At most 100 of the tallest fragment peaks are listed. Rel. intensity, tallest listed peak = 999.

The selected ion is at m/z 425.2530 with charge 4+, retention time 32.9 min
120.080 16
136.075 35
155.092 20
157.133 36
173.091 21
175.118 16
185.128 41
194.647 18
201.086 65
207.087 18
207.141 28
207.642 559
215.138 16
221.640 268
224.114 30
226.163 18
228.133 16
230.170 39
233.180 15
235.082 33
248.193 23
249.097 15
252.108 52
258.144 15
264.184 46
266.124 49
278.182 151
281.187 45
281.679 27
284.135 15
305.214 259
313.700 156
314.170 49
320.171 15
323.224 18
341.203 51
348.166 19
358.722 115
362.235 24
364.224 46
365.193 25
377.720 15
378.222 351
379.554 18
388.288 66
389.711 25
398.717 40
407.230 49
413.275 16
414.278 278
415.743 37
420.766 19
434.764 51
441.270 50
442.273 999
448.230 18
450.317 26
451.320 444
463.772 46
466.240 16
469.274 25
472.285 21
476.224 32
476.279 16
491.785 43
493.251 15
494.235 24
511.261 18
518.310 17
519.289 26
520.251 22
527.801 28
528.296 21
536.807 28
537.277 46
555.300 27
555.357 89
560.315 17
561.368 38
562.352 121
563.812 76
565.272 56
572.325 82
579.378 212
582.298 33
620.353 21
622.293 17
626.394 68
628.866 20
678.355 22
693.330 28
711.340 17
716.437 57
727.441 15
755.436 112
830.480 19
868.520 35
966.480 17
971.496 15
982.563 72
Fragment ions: 157.133 = int(LA-CO), 173.091 = int(AE-CO), 185.128 = int(LA), 201.086 = int(AE), 221.640 = b_1++, 224.114 = int(NH-CO), 226.163 = y_1++, 228.133 = int(LN), 252.108 = int(NH), 266.124 = int(HQ), 278.182 = b_2++, 281.679 = y_2-NH3++, 305.214 = cleaved tag, 313.700 = b_3++, 314.170 = int(LAE), 358.722 = y_3++, 365.193 = int(LNH), 378.222 = b_4++, 407.230 = y_4-NH3++, 414.278 = a_1, 415.743 = y_4++, 434.764 = b_5++, 442.273 = b_1, 451.320 = y_1, 463.772 = y_5-NH3++, 472.285 = y_5++, 491.785 = b_6++, 493.251 = int(LNHQ), 494.235 = int(ELNH), 527.801 = y_6-H2O++, 528.296 = y_6-NH3++, 536.807 = y_6++, 555.357 = b_2, 560.315 = b_7++, 561.368 = y_2-H2O, 562.352 = y_2-NH3, 563.812 = y_7-NH3++, 572.325 = y_7++, 579.378 = y_2, 620.353 = y_8-NH3++, 626.394 = b_3, 628.866 = y_8++, 716.437 = y_3, 727.441 = a_4, 755.436 = b_4, 830.480 = y_4, 868.520 = b_5, 982.563 = b_6
Rank 1: (tmtpro)-HLAELNHQK(tmtpro)
How sure: 0.99
Not ruled out: nothing close
Bond coverage: 8 of 8
Protein match: Prosaposin (PSAP, P07602)
Taxon: Homo sapiens
Observed mass: 1696.983 Da

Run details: Origin (species): Homo sapiens. The study tests whether the multi-kinase inhibitor Regorafenib acts through DHODH inhibition in neuroblastoma. Proteomes of SK-N-BE(2)C cells treated with Regorafenib or DMSO were compared with DHODH shRNA knockdown and LacZ control cells, three biological replicates each. All samples were multiplexed in one TMTpro 18-plex set and fractionated. Cells lysed in SDC/SLS phase-transfer buffer, reduced, alkylated, Lys-C/trypsin digested, TMTpro 18-plex labelled, pooled, high-pH reversed-phase fractionated into 8 fractions; nano-LC C18 50 min gradient, Orbitrap Fusion Lumos DDA HCD MS2. Conditions of this sample: strain: SK-N-BE(2)C; material: cells; medium: DMEM with 10% fetal bovine serum; mixed conditions: Regorafenib vs DMSO vehicle, DHODH shRNA knockdown vs LacZ control; fraction: fraction 7. The protease used was trypsin. Fragmentation: HCD; instrument: Orbitrap Fusion Lumos.